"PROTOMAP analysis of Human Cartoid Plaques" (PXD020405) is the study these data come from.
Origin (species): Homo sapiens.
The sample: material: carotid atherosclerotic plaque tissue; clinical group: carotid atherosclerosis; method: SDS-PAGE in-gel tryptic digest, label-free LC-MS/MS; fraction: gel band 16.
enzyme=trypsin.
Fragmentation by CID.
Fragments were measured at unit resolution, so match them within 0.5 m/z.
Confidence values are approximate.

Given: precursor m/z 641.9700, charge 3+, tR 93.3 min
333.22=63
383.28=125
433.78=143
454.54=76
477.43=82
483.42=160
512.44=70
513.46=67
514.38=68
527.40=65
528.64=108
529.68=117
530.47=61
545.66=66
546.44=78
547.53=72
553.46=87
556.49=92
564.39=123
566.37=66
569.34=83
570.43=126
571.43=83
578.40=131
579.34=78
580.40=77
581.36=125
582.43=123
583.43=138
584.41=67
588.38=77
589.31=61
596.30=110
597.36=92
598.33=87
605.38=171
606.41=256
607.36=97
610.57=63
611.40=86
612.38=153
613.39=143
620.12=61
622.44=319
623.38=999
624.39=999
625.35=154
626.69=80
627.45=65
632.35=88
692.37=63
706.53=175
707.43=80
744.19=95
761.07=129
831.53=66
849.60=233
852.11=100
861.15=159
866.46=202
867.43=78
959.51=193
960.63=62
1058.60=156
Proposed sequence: LLATLC[Carbamidomethyl]SAEVC[Carbamidomethyl]QC[Propionamide]AEGK
Match probability: 0.75
Close rivals: anything else (0.25)
Precursor neutral mass: 1922.888 Da
Peak assignments: 333.22 (y3), 433.78 (y7++), 483.42 (y8++), 512.44 (b5), 578.40 (y5), 583.43 (y10++), 706.53 (y6), 707.43 (y6 isotope), 761.07 (b13++), 849.60 (y15++), 852.11 (b15-H2O++), 861.15 (b15++), 866.46 (y7), 867.43 (y7 isotope), 959.51 (b9), 960.63 (b9 isotope), 1058.60 (b10)